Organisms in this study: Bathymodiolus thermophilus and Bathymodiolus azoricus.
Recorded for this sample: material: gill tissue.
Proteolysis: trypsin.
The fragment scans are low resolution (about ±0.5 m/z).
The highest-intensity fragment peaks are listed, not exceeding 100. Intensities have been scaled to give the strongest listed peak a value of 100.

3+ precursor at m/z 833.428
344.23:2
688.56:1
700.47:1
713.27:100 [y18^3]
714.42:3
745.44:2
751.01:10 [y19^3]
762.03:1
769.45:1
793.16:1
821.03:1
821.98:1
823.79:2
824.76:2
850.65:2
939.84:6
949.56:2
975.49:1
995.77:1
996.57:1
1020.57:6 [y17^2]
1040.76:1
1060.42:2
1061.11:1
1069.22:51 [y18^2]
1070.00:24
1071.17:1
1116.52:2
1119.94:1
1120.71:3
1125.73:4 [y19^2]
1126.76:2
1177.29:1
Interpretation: FTIPPQDDRNVVNQWAELDIK 90%
Formula: C112H172N30O35 | Bond coverage: 3 of 20 | Stretches of unproven order: F1-T2, P5-K21